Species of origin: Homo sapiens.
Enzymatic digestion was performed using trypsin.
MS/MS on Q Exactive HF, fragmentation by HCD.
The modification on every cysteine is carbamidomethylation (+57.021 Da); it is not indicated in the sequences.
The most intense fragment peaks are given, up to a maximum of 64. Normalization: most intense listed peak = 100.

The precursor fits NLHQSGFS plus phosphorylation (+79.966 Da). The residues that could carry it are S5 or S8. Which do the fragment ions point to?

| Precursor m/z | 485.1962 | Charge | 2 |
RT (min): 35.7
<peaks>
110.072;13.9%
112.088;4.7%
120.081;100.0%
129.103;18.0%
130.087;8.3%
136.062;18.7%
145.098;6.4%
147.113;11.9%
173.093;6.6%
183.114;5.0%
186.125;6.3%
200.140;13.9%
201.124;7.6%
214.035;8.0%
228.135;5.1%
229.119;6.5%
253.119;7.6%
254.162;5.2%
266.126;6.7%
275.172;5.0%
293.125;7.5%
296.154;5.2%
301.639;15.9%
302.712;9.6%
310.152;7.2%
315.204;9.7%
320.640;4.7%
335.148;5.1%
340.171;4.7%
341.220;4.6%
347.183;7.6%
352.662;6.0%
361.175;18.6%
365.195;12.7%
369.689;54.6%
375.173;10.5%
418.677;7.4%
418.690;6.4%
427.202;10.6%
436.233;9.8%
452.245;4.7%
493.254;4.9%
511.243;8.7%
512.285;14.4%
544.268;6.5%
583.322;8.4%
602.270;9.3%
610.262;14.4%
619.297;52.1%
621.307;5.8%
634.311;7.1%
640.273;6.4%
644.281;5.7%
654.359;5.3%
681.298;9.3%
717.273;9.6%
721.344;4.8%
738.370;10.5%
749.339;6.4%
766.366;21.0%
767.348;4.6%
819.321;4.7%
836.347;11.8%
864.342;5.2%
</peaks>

The ion evidence from y(2) at 253.119, b(6) at 717.273 and b(7) at 864.342 matches a modified S5 and not a modification on S8. Site = S5; peptide = NLHQS[+79.9663]GFS.

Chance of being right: 0.98
Peak labels:
immonium F 120.08
b(6)-H3PO4 619.30
b(7)-H3PO4 766.37
a(2) 200.14
immonium H 110.07
b(3) 365.20
a(7) 836.35
b(6) 717.27
b(3)-H2O 347.18
y(2) 253.12
b(6)-H3PO4²⁺ 310.15
y(6)-H3PO4 644.28
b(7) 864.34
b(2) 228.14
b(4) 493.25